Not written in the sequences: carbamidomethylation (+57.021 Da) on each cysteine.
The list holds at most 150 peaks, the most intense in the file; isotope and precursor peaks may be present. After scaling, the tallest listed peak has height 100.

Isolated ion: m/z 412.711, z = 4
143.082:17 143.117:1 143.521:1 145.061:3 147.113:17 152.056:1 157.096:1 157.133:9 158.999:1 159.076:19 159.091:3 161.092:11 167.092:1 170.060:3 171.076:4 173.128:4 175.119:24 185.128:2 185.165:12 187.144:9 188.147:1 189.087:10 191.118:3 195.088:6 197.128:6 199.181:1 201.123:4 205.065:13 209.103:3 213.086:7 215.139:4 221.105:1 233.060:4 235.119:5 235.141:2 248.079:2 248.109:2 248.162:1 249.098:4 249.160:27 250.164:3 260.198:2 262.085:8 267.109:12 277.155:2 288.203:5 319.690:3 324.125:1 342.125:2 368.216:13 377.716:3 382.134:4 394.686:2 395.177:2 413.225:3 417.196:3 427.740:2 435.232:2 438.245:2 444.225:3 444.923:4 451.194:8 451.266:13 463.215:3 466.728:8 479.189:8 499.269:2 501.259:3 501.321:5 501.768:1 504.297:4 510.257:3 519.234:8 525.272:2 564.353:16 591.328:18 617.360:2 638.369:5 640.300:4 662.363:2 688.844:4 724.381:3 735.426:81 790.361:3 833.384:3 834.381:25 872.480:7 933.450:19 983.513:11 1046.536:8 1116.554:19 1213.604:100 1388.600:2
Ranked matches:
- SALYPDEHPHNVLR [99%]
Modifications: none; Monoisotopic mass: 1646.8165 Da; Share of listed intensity explained: 52%; Cleavages seen: 10 of 13; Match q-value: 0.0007; Source protein: Nuclear anchorage protein 1 (anc-1, Q9N4M4); Location: 8427-8440; Protein's organism: Caenorhabditis elegans; Observed mass: 1646.815 Da; Residues whose order the peaks leave open: S1-A2, D6-E7, N11-V12
Interpreted peaks:
| m/z | ion |
|---|---|
| 157.133 | int(AL-CO) |
| 159.076 | b2 |
| 175.119 | y1 |
| 185.128 | int(AL) |
| 213.086 | int(PD) |
| 235.119 | int(HP) |
| 249.098 | int(EH-H2O) |
| 249.160 | int(LY-CO) |
| 250.164 | int(LY-CO) isotope |
| 267.109 | int(EH) |
| 277.155 | int(LY) |
| 288.203 | y2 |
| 319.690 | y5++ |
| 368.216 | y6++ |
| 382.134 | int(DEH) |
| 479.189 | int(PDEH) |
| 501.321 | y4 |
| 638.369 | y5 |
| 688.844 | y11++ |
| 735.426 | y6 |
| 872.480 | y7 |
| 983.513 | y8-H2O |
| 1116.554 | y9 |
| 1213.604 | y10 |

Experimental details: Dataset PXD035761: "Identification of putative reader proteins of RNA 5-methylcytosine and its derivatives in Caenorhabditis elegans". The sample material stems from Caenorhabditis elegans. Digested with trypsin. Instrument of acquisition: Q Exactive. Peaks come from MaxQuant's processed lists, in which most multiply charged fragments are given as 1+.